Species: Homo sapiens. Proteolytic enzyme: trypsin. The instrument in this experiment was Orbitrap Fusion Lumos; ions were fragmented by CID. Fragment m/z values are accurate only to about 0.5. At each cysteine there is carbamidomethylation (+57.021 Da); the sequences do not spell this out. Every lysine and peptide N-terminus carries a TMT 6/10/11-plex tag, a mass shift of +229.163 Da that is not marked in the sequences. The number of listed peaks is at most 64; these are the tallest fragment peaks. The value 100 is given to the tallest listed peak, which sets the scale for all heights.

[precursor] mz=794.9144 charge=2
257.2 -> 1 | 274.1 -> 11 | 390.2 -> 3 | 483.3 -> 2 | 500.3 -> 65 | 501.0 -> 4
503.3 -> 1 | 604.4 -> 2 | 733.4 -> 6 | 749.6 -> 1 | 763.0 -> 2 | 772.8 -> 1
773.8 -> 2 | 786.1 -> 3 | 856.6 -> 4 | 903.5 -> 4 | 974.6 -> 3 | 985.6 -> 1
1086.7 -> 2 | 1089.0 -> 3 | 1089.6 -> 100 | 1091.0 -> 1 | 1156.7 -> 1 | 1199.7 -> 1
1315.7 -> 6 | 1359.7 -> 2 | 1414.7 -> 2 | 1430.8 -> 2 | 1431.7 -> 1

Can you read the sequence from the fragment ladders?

The precursor, m/z 794.9144 with charge state 2+, has neutral mass 1587.814 Da.

The y ions, taken from the C-terminus, build up from water plus a proton (19.018):
y2 274.1: +255.1 = possibly R + V
y4 500.3: +226.2 = possibly E + P, or L/I + L/I
y 856.6: +356.3 = an unassigned stretch
y 1086.7: +230.1 = possibly D + D, or E + T, or M + V
Delta (MH+ - last y): 502.1 = possibly C(+57.02) + L/I, or S + W, after taking off the terminal +229.16

Take a proton (1.007) as the start and read the b series from the N-terminus:
b1 390.2: +389.2 = C(+57.02) with the terminal +229.16
b2 503.3: +113.1 = L/I
b3 604.4: +101.1 = T
b4 733.4: +129.0 = E
b6 903.5: +170.1 = possibly A + V, or G + L/I
b7 974.6: +71.1 = A
b8 1089.6: +115.0 = D
b10 1315.7: +226.1 = possibly E + P, or L/I + L/I
b11 1414.7: +99.0 = V
Spacing between the final b ion and MH+ minus water: 156.1 = R

These singly charged ions give only part of the sequence: CLTE[170.1]AD[226.1]VR. L stands for leucine or isoleucine, which have the same mass.

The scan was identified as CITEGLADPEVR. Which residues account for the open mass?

170.1 Da is GL, whose residues add up to 170.106.
226.1 Da is PE, whose residues add up to 226.095.
The peptide's calculated mass is 1587.813 Da.

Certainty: confident
Interpreted peaks:
m/z 274.1: y2
m/z 390.2: b1
m/z 483.3: y4-NH3
m/z 500.3: y4
m/z 503.3: b2
m/z 604.4: b3
m/z 733.4: b4
m/z 786.1: precursor-H2O(2+)
m/z 856.6: y8
m/z 903.5: b6
m/z 974.6: b7
m/z 1086.7: y10
m/z 1089.6: b8
m/z 1315.7: b10
m/z 1414.7: b11